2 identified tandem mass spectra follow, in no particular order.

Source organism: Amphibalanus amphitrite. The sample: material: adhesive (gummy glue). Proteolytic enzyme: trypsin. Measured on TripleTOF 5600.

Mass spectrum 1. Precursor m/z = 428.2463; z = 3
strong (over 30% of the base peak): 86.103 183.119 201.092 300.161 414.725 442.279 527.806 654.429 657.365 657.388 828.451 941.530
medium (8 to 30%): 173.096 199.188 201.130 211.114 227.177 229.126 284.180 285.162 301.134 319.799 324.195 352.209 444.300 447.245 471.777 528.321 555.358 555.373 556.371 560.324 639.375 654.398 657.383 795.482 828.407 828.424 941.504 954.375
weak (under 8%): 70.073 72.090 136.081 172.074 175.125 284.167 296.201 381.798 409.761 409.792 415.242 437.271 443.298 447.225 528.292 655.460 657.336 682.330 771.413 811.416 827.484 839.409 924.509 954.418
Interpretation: EVILGNPIYHK (confidence 99%)
Formula: C60H95N15O16
Calculated monoisotopic mass: 1281.7081 Da
Share of listed intensity explained: 33%
Measured neutral mass: 1281.717 Da
Residues whose order the peaks leave open: E1-V2, H10-K11
Ions assigned: a2 at 201.13, b2-H2O at 211.11, b2 at 229.13, y2 at 284.17, internal LGN at 285.16, b3-H2O at 324.20, y9^3 at 352.21, y7^2 at 414.73, b4-H2O at 437.27, y3 at 447.25, y9^2 at 527.81, y4 at 560.32, y5 at 657.37, y6 at 771.41, y7-NH3 at 811.42, y7 at 828.42, y8-NH3 at 924.51, y8 at 941.53

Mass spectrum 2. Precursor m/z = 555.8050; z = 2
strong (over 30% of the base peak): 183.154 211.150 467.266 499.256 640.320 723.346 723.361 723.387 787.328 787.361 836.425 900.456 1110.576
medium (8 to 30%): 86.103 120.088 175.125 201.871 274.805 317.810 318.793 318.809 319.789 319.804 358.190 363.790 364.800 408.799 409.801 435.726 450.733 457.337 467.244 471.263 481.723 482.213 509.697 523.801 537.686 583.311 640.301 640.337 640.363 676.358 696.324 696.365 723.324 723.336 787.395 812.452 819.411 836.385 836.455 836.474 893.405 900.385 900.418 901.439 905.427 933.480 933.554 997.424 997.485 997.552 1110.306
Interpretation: IPLM[Oxidation]GNFFR (confidence 90%)
Formula: C52H79N13O12S
Calculated monoisotopic mass: 1109.5692 Da
Share of listed intensity explained: 38%
Measured neutral mass: 1109.595 Da
Residues whose order the peaks leave open: N6-F8
Ions assigned: y1 at 175.13, a2 at 183.15, b2 at 211.15, internal PLM[Oxidation] at 358.19, y7^2 at 450.73, b4 at 471.26, y8^2 at 499.26, prec-CH4SO^2 at 523.80, y4 at 583.31, y5 at 640.32, y6-CH4SO at 723.36, y6 at 787.36, y7-CH4SO at 836.46, y7 at 900.46, y8 at 997.49